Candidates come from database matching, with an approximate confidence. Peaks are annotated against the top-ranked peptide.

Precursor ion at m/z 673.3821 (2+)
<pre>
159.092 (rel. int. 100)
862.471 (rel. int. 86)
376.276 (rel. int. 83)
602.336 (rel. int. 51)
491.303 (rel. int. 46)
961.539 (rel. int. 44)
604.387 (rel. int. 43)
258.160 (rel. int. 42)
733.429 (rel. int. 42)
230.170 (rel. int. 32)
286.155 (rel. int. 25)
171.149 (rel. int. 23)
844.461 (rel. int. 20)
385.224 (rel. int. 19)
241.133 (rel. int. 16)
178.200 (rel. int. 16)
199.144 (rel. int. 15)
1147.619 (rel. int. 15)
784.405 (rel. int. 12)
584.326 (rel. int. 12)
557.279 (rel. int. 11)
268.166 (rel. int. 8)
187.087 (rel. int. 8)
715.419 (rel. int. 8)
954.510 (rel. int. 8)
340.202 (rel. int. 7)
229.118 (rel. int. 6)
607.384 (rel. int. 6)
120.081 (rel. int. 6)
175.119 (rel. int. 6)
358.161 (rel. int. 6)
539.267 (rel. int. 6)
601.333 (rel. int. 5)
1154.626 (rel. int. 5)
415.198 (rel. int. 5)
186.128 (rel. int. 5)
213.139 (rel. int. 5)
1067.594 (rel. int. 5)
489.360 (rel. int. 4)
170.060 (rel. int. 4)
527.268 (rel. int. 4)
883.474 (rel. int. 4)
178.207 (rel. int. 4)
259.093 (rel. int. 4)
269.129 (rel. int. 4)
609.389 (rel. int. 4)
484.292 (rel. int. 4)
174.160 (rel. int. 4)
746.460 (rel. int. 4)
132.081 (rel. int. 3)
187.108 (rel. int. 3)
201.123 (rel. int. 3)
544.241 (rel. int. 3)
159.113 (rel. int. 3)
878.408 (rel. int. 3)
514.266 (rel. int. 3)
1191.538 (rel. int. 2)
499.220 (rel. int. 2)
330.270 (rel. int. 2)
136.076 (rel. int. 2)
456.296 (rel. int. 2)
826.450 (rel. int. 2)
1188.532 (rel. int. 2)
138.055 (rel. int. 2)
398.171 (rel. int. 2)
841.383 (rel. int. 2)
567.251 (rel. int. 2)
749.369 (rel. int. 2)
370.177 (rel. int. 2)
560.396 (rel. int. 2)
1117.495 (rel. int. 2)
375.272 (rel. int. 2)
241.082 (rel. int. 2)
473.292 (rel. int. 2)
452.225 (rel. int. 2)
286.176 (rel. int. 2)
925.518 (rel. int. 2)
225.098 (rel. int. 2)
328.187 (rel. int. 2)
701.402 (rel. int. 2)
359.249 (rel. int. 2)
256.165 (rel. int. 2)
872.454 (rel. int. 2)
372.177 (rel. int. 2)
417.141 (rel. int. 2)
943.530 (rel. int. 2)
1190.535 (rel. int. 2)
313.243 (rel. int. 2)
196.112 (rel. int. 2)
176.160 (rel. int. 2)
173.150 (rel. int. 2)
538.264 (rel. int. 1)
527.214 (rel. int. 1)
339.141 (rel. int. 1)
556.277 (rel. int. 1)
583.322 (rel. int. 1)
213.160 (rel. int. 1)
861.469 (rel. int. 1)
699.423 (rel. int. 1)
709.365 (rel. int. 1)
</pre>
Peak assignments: y1 376.276; y2 491.303; y3 604.387; y4 733.429; y5 862.471; y6 961.539; y7 1147.619; b2 199.144; b3 385.224; b4 484.292; y1-NH3 359.249; y2-H2O 473.292; y4-H2O 715.419; y5-H2O 844.461; y6-H2O 943.530; a2 171.149; a4 456.296; VE-CO internal 201.123; VE internal 229.118; EE-H2O internal 241.082; VW-CO internal 258.160; EE internal 259.093; VW internal 286.155; VEE internal 358.161; EEI internal 372.177; WVE internal 415.198; VWVE internal 514.266; WVEE internal 544.241; immonium W 159.092; whole tag 230.170
Call: VVWVEEIDK(tmt)
Estimated probability: 0.50
Runners-up: VVWVEELDK(tmt) (0.50)

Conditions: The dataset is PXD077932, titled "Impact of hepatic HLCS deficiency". The sample was taken from Mus musculus. Experimental condition: run type: fraction series; material: liver; genotype: Hlcs floxed; time: 24 h fasted; tmt mix: eGFP-injected control and iCre-injected Hlcs liver knockout; fraction: 16. The proteins were cleaved with trypsin. For these measurements the instrument was Orbitrap Fusion Lumos and fragmentation was done by HCD.